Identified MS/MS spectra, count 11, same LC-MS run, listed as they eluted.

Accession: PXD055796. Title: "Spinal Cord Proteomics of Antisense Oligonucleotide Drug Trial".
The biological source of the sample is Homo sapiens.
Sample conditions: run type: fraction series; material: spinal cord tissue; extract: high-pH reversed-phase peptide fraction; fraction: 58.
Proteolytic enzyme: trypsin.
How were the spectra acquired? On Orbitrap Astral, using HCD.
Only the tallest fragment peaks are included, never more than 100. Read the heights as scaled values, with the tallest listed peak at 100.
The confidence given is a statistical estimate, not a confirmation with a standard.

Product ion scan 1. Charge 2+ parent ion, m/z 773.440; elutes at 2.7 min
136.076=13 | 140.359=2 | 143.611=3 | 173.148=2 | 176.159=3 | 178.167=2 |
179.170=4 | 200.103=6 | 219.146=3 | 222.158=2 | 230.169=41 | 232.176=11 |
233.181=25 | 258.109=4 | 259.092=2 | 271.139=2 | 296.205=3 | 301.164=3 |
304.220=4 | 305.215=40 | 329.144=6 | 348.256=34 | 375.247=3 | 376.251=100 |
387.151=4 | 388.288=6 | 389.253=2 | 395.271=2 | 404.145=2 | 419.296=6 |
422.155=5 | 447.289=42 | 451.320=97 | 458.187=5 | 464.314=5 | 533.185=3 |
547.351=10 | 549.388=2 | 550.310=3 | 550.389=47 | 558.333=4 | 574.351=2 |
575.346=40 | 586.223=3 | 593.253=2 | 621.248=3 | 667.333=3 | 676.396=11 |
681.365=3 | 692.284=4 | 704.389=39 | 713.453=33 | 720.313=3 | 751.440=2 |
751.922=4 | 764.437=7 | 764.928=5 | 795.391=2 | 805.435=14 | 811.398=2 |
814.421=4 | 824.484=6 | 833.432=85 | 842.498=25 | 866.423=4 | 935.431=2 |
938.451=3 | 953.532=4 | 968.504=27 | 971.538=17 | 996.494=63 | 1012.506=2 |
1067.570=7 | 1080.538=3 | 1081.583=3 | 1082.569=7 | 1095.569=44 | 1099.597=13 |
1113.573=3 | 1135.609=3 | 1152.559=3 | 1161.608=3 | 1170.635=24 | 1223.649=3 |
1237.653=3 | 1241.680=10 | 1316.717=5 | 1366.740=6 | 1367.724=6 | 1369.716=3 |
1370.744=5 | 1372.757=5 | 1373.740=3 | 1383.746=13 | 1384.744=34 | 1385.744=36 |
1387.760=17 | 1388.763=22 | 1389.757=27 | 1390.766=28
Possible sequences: {"(tmtpro)-AAQEEYVK(tmtpro)": "99%"}
PTMs: a TMTpro tag on the N-terminus and a TMTpro tag on K8; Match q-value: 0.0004; Order not fixed by the main ion series: none
Peak identities:
mz,ion
136.08,imm(Y)
200.10,internal AQ
258.11,internal QE
259.09,internal EE
305.22,whole tag
329.14,internal AQE
348.26,a1
376.25,b1
387.15,internal QEE
404.15,internal EEY-18
419.30,a2
422.16,internal EEY
447.29,b2
451.32,y1
458.19,internal AQEE
547.35,a3
550.39,y2
575.35,b3
676.40,a4
704.39,b4
713.45,y3
764.44,precursor-18^2+
764.93,precursor-17^2+
805.44,a5
824.48,y4-18
833.43,b5
842.50,y4
953.53,y5-18
968.50,a6
971.54,y5
996.49,b6
1067.57,a7
1081.58,y6-18
1082.57,y6-17
1095.57,b7
1099.60,y6
1170.64,y7

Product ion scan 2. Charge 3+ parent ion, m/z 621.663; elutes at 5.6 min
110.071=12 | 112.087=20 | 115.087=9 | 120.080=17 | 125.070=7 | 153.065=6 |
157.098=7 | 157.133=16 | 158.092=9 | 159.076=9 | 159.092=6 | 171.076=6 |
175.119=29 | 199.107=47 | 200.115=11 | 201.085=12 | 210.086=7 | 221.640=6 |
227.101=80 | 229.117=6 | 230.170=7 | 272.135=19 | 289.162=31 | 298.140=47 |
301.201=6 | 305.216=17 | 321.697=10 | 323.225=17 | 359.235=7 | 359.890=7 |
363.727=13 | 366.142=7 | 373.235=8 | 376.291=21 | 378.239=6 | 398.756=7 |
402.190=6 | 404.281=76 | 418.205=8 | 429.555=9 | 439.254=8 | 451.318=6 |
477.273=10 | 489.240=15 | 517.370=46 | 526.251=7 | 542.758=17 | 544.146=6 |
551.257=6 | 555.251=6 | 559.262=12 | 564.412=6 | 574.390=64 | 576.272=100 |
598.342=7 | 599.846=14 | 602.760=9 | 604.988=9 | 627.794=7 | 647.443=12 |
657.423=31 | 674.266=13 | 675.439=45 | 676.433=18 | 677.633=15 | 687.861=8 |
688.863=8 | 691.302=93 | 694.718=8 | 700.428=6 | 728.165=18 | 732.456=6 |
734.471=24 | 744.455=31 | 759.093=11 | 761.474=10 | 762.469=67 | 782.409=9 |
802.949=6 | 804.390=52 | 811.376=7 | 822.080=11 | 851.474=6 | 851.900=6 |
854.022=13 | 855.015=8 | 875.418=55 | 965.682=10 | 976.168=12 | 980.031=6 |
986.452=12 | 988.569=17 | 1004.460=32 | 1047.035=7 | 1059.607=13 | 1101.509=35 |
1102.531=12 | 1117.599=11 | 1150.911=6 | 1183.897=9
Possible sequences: {"(tmtpro)-VLGTSPEAIDSAENR": "99%"}
PTMs: a TMTpro tag on the N-terminus; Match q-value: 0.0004; Order not fixed by the main ion series: none
Peak identities:
mz,ion
112.09,imm(R-17)
158.09,y1-17
159.08,internal GT
175.12,y1
199.11,internal PE-28
201.09,internal EA
227.10,internal PE
229.12,internal ID
272.14,y2-17
289.16,y2
298.14,internal PEA
305.22,whole tag
376.29,a1
404.28,b1
418.21,y3
489.24,y4
517.37,b2
526.25,internal PEAID
542.76,y10-17^2+
551.26,y10^2+
574.39,b3
576.27,y5
647.44,a4
657.42,b4-18
674.27,y6-17
675.44,b4
691.30,y6
734.47,a5
744.46,b5-18
762.47,b5
804.39,y7
875.42,y8
986.45,y9-18
988.57,b7
1004.46,y9
1059.61,b8
1101.51,y10

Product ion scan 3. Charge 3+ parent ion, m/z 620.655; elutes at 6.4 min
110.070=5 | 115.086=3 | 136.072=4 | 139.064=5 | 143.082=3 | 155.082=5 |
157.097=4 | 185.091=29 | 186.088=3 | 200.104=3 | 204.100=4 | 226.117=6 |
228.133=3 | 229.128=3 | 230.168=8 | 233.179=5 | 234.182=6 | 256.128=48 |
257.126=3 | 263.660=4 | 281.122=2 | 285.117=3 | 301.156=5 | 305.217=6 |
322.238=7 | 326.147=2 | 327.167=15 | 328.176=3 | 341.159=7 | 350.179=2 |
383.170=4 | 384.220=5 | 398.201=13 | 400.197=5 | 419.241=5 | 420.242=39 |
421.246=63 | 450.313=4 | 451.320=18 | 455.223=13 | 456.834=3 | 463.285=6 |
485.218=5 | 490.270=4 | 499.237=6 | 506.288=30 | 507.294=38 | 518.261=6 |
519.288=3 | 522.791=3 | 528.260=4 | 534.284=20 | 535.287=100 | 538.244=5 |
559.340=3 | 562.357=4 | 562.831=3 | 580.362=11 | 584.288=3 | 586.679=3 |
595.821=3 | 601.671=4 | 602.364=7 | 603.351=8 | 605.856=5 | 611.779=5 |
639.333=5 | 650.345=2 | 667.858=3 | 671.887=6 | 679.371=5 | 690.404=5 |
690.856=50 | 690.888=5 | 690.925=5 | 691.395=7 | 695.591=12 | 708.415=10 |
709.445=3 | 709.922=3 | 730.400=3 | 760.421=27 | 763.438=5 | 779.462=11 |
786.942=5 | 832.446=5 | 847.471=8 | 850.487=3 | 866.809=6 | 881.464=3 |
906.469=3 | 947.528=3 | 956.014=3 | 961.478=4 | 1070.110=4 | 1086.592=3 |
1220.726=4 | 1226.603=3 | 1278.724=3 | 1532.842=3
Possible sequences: {"(ac)-AAAAAGAGSGPWAAQEK(tmtpro)": "99%"}
PTMs: acetylation on the N-terminus and a TMTpro tag on K17; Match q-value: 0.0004; Order not fixed by the main ion series: A1-A2, G10-W12
Peak identities:
mz,ion
157.10,a2
185.09,b2
186.09,internal GAG
200.10,internal AAG
228.13,a3
256.13,b3
257.13,internal AGAG
327.17,b4
341.16,internal GPW
398.20,b5
451.32,y1
455.22,b6
562.36,y2-18
580.36,y2
595.82,y8^2+
639.33,y9^2+
667.86,y10^2+
690.40,y3-18
691.40,y3-17
708.42,y3
779.46,y4
850.49,y5

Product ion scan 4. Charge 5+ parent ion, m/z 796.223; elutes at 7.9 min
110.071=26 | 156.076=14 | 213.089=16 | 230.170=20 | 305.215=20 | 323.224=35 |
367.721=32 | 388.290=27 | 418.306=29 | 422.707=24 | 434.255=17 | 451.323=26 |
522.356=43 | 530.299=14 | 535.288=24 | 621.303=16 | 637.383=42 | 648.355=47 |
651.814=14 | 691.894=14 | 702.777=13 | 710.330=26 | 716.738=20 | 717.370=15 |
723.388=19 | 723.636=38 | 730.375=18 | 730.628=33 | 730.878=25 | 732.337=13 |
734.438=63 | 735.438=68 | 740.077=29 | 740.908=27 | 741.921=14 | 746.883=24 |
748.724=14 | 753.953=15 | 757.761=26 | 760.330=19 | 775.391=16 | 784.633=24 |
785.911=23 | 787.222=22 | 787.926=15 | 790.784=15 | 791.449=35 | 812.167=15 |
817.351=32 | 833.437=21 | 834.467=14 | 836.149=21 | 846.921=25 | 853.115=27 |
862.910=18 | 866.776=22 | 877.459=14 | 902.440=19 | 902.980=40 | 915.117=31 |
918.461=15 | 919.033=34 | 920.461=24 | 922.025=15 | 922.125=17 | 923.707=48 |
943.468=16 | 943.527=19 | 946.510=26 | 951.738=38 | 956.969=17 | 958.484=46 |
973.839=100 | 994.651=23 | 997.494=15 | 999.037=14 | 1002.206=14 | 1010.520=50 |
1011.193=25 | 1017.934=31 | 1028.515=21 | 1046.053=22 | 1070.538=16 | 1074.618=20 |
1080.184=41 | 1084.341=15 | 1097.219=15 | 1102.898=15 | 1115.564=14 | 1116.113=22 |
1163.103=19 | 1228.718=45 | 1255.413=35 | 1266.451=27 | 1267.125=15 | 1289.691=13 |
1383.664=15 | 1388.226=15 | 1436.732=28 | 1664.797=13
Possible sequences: {"(tmtpro)-IDDPTDSK(tmtpro)PEDWDK(tmtpro)PEHIPDPDAK(tmtpro)": "90%"}
PTMs: a TMTpro tag on the N-terminus, a TMTpro tag on K8, a TMTpro tag on K14 and a TMTpro tag on K24; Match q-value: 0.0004; Order not fixed by the main ion series: P4-K8, P9-H17, P19-D20
Peak identities:
mz,ion
110.07,imm(H)
305.22,whole tag
367.72,y4^2+
418.31,b1
451.32,y1
522.36,y2
530.30,y7^2+
637.38,y3
648.36,b3
734.44,y4
740.91,b8^2+
919.03,y11-18^2+
943.47,b6-18
946.51,y6
1011.19,b18^3+

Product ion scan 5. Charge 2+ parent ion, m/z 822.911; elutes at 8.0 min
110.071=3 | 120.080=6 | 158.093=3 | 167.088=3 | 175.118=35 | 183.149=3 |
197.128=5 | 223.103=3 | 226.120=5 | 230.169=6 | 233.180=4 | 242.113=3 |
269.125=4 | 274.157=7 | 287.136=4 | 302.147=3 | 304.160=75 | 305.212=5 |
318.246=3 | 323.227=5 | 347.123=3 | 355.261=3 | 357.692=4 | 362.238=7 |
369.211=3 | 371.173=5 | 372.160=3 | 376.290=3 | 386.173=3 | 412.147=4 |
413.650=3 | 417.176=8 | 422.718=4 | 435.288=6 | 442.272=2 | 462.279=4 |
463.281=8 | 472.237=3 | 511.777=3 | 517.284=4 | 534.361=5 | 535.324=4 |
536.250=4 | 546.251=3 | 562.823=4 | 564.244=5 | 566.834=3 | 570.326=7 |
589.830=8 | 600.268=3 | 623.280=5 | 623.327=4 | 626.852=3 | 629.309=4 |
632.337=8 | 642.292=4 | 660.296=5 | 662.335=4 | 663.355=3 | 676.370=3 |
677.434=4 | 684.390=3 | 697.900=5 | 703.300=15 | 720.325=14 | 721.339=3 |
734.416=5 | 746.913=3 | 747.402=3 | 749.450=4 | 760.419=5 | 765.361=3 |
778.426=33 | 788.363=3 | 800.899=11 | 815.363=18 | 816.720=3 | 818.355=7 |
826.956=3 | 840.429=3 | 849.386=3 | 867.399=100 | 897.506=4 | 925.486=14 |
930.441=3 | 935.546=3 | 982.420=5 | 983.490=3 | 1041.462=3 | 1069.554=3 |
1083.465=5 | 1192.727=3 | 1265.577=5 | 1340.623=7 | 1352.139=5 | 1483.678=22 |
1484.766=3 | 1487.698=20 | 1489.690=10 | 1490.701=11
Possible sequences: {"(tmtpro)-GTVTDFPGFDER": "99%"}
PTMs: a TMTpro tag on the N-terminus; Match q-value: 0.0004; Order not fixed by the main ion series: G8-D10
Peak identities:
mz,ion
120.08,imm(F)
158.09,y1-17
175.12,y1
287.14,y2-17
302.15,internal FPG
304.16,y2
305.21,whole tag
362.24,b1
417.18,internal DFPG
435.29,a2
463.28,b2
534.36,a3
623.28,y5
642.29,y11^2+
703.30,y6-17
720.33,y6
760.42,b5-18
778.43,b5
849.39,y7-18
867.40,y7
925.49,b6
982.42,y8
1083.47,y9
1265.58,y11-18

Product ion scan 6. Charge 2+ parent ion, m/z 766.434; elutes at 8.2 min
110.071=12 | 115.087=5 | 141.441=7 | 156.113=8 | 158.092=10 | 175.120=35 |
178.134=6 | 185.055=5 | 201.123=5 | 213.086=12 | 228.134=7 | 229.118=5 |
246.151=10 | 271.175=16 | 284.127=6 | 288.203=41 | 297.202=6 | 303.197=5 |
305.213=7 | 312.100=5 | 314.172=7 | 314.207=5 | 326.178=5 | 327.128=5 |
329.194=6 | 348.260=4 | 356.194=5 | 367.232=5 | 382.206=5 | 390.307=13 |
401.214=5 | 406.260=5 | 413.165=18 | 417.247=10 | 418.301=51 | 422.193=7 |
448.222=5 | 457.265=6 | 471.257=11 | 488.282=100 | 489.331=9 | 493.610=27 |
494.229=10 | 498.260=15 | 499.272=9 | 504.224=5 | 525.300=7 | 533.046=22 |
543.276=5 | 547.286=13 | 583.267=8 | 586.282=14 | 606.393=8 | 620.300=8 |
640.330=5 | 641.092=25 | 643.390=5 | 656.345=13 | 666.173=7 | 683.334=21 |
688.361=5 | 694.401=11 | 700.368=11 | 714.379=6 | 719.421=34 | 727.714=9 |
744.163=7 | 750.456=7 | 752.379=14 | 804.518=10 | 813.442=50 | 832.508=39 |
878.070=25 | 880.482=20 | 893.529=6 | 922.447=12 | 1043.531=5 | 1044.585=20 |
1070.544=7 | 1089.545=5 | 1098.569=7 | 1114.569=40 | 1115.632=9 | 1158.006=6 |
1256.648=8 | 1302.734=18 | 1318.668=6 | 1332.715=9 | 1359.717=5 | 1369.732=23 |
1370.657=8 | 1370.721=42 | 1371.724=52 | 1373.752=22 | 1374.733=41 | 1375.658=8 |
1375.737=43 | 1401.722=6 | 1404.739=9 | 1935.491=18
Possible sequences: {"(tmtpro)-LATELPDAELR": "99%"}
PTMs: a TMTpro tag on the N-terminus; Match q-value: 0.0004; Order not fixed by the main ion series: T3-E4, P6-D7
Peak identities:
mz,ion
158.09,y1-17
175.12,y1
271.18,y2-17
288.20,y2
305.21,whole tag
314.17,internal AEL
390.31,a1
413.17,internal PDAE
417.25,y3
418.30,b1
471.26,y4-17
488.28,y4
489.33,b2
586.28,y5-17
683.33,y6-17
700.37,y6
719.42,b4
804.52,a5
813.44,y7
832.51,b5
1043.53,y9
1044.59,b7
1114.57,y10
1115.63,b8

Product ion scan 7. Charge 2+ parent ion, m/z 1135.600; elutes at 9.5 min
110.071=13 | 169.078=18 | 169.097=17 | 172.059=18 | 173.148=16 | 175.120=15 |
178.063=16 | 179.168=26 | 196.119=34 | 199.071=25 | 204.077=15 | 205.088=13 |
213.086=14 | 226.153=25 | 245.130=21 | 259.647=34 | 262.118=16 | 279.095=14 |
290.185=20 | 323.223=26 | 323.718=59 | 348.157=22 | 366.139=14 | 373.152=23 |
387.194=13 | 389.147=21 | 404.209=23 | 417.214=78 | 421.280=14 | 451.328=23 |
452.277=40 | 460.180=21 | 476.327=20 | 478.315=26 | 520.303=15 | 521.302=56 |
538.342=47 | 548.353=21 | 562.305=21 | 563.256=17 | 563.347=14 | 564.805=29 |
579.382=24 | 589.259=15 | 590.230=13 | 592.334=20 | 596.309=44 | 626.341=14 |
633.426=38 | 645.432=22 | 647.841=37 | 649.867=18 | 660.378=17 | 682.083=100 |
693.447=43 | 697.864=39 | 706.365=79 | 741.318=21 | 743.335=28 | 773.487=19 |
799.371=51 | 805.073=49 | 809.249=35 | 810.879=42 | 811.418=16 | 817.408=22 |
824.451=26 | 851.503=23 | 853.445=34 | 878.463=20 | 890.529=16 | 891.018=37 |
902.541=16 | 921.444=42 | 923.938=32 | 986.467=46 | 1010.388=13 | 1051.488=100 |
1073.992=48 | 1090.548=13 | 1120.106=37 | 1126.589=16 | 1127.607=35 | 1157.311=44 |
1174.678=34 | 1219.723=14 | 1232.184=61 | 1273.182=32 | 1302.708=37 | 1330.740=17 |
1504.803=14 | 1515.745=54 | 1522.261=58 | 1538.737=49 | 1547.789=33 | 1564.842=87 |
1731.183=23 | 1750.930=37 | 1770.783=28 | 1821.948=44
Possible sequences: {"(tmtpro)-GSAADSEESPAIEAIHLLR": "90%"}
PTMs: a TMTpro tag on the N-terminus; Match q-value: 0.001; Order not fixed by the main ion series: G1-S2, A4-D5, S6-E8, S9-I12, E13-I15, H16-L18
Peak identities:
mz,ion
110.07,imm(H)
175.12,y1
421.28,a2
520.30,b3
538.34,y4
706.37,b5
851.50,y7
1051.49,b8
1126.59,precursor-18^2+
1219.72,y11
1330.74,y12-18
1547.79,y14-17
1564.84,y14
1750.93,y16
1821.95,y17

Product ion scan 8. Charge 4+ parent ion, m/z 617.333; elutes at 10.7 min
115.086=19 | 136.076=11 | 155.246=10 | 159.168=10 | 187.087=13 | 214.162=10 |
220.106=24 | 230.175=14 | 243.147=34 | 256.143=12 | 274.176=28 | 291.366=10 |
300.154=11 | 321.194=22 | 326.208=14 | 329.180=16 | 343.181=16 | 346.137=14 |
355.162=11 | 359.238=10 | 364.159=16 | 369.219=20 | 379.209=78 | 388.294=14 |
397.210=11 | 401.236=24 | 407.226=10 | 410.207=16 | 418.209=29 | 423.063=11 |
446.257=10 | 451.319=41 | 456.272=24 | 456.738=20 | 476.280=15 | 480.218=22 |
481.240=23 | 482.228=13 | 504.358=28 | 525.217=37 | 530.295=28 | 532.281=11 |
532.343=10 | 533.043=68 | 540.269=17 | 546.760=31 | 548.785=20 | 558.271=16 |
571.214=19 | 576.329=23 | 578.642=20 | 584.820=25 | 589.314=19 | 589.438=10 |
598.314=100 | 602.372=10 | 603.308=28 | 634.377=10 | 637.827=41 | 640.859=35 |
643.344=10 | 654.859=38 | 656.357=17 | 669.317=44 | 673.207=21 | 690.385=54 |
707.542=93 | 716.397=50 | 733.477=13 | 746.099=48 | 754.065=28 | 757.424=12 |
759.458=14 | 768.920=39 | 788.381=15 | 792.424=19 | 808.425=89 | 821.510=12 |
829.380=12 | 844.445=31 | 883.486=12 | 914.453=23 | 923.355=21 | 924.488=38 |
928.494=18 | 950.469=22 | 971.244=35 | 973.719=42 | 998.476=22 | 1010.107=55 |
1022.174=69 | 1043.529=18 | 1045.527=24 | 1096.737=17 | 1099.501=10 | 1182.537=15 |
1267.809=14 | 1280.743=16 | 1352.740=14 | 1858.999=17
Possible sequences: {"(tmtpro)-RFEEETVLLNSQLEDAIR": "99%"}
PTMs: a TMTpro tag on the N-terminus; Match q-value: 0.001; Order not fixed by the main ion series: R1-E3, E4-T6, N10-S11, E14-D15, A16-R18
Peak identities:
mz,ion
359.24,y3
369.22,b3^2+
540.27,b6-17^2+
548.79,b6^2+
589.31,b7-18^2+
598.31,b7^2+
603.31,y5
654.86,b8^2+
716.40,y6
792.42,y14-17^2+
844.45,y7
914.45,y8-17
1045.53,y9
1352.74,y12-18

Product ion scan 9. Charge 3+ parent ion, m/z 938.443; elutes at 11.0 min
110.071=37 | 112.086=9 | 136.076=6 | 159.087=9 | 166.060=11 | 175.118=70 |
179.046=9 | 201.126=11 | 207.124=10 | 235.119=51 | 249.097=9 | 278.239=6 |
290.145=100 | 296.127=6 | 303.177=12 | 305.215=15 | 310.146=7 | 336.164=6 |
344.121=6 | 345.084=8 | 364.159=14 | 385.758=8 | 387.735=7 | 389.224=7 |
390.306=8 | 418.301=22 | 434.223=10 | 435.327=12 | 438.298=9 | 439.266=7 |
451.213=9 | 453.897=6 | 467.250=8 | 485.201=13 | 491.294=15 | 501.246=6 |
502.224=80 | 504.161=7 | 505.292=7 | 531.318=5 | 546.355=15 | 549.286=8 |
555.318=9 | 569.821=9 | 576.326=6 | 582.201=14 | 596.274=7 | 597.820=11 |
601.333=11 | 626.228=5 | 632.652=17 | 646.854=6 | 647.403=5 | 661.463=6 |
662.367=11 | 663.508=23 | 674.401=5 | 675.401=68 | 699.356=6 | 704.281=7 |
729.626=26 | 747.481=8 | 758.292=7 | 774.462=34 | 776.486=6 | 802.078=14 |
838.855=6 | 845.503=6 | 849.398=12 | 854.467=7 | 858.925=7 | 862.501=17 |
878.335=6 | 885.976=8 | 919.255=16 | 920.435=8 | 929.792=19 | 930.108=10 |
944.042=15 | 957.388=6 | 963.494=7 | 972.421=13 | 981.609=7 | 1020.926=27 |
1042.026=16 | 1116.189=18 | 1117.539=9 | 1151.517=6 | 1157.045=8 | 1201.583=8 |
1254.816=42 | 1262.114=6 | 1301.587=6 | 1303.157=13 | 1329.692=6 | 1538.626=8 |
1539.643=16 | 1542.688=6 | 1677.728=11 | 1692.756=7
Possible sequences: {"(tmtpro)-LQEVPHEGPMC(cam)DLLWSDPDDR": "99%"}
PTMs: a TMTpro tag on the N-terminus and carbamidomethylation on C11; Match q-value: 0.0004; Order not fixed by the main ion series: P5-E7, P9-D12, L13-W15, S16-D17, P18-D19
Peak identities:
mz,ion
110.07,imm(H)
112.09,imm(R-17)
175.12,y1
290.15,y2
305.22,whole tag
364.16,internal PHE
390.31,a1
418.30,b1
485.20,y4-17
502.22,y4
546.36,b2
597.82,b8^2+
647.40,a3
675.40,b3
704.28,y6
774.46,b4
838.86,y14^2+
849.40,b12^2+

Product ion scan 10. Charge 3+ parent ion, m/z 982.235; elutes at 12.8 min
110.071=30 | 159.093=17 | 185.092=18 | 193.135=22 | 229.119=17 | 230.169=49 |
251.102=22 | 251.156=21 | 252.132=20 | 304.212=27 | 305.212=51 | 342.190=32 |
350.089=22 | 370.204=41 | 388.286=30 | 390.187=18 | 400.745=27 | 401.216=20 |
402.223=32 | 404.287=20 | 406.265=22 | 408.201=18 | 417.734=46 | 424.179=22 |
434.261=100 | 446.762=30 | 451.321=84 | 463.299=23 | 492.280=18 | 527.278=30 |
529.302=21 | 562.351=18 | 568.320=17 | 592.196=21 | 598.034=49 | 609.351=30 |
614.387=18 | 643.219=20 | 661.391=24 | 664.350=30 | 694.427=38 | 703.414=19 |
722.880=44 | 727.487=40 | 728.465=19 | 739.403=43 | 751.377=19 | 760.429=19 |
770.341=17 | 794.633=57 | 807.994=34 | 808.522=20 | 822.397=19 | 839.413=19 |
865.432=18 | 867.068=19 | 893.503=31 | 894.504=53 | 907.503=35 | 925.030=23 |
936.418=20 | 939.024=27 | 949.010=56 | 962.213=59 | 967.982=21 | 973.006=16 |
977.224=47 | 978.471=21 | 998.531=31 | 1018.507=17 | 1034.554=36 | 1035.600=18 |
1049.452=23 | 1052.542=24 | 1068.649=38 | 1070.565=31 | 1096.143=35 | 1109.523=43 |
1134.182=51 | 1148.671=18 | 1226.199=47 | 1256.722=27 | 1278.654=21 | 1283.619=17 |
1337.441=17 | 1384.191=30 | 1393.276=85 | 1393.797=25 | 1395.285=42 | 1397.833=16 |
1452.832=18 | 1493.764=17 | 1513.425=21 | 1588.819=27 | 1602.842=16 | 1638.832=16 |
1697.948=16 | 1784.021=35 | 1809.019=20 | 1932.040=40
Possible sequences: {"(tmtpro)-EPAHLMSLFGGK(tmtpro)PMIIYK(tmtpro)": "90%"}
PTMs: a TMTpro tag on the N-terminus, a TMTpro tag on K12 and a TMTpro tag on K18; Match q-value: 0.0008; Order not fixed by the main ion series: P2-H4, L5-S7, L8-F9, P13-I16
Peak identities:
mz,ion
110.07,imm(H)
305.21,whole tag
370.20,b4^2+
406.27,a1
434.26,b1
451.32,y1
614.39,y2
722.88,b11^2+
739.40,b4
807.99,y9^2+
939.02,b12^2+
1052.54,b7-18
1068.65,y6
1070.57,b7

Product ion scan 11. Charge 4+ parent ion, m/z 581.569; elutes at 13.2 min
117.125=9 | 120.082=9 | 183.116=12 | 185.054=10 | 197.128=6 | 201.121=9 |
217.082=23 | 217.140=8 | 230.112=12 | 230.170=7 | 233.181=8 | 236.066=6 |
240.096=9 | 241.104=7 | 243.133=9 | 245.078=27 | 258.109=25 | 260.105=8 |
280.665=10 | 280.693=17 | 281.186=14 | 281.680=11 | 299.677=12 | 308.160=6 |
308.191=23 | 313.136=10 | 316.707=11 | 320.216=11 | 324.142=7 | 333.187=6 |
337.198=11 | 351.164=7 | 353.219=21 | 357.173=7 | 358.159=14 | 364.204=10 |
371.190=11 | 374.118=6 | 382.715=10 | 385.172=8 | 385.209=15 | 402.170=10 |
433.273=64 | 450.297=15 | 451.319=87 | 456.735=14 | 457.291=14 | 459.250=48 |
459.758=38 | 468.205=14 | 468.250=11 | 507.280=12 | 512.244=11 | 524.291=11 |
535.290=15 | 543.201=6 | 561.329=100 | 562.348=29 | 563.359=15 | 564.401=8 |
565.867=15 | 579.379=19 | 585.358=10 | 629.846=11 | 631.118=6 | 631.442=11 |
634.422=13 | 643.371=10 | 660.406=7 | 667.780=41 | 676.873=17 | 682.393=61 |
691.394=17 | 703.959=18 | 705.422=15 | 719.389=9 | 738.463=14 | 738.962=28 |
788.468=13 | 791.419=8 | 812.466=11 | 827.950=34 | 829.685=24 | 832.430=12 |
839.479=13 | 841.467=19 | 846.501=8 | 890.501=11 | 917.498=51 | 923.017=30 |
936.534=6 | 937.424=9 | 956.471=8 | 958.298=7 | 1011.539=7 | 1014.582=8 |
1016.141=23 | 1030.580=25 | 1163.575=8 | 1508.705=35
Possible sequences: {"(tmtpro)-QQVQELLDELDEQK(tmtpro)": "99%"}
PTMs: a TMTpro tag on the N-terminus and a TMTpro tag on K14; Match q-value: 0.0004; Order not fixed by the main ion series: L7-E9, L10-E12
Peak identities:
mz,ion
281.68,y2-17^2+
358.16,internal LDE
371.19,internal QEL
433.27,b1
451.32,y1
459.76,y5-18^2+
524.29,y6-18^2+
561.33,b2
562.35,y2-17
579.38,y2
643.37,b3-17
660.41,b3
691.39,y3-17
788.47,b4
832.43,y11^2+
917.50,b5
936.53,y5
1030.58,b6
1163.58,y7-17